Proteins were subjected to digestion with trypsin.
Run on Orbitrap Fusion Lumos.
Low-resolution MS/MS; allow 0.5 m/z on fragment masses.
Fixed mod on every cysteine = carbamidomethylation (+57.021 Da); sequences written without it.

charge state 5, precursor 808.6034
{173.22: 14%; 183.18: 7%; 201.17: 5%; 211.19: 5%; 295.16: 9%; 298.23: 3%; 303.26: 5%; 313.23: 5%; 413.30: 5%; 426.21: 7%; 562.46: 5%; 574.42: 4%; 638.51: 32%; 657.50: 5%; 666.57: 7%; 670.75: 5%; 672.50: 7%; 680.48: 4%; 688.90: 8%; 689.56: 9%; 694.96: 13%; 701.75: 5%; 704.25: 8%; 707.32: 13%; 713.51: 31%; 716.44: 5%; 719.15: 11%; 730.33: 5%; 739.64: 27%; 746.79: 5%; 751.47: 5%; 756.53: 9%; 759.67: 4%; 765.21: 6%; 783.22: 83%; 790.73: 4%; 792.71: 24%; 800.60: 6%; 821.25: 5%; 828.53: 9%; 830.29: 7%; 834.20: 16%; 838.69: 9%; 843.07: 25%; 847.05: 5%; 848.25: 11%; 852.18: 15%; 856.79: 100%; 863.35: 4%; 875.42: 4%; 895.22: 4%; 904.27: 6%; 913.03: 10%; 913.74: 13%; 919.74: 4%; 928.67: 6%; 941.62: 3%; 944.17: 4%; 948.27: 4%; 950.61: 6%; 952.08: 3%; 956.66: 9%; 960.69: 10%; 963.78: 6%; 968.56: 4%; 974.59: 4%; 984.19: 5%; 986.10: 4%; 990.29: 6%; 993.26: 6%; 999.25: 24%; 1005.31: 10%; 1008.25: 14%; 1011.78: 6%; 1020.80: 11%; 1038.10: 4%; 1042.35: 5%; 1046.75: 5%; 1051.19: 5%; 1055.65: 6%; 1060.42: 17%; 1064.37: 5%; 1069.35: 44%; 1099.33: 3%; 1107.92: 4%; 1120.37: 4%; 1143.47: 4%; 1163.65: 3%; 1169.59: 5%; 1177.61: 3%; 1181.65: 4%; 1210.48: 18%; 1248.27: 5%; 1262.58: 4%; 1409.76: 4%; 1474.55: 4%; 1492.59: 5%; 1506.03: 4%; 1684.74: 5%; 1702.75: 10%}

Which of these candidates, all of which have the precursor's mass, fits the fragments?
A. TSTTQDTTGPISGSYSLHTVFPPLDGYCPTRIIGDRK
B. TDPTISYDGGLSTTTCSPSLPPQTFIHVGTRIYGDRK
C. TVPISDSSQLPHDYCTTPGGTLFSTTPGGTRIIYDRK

Answer C: TVPISDSSQLPHDYCTTPGGTLFSTTPGGTRIIYDRK. b and y ions that find a matching peak: 10 for A, 11 for B and 27 for C.

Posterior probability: 99%
Interpreted peaks:
  303.26 y2
  638.51 y11^2+
  688.90 y12^2+
  739.64 y13^2+
  783.22 y14^2+
  856.79 y15^2+
  913.03 y16^2+
  1020.80 y19^2+
  1069.35 y20^2+
  713.51 y20^3+
  834.20 y23^3+
  1210.48 y33^3+
  201.17 b2
  298.23 b3
  1262.58 b12
  689.56 b13^2+
  952.08 b17^2+
  183.18 b2-18
  173.22 a2
  1060.42 y20-18^2+ or y20-17^2+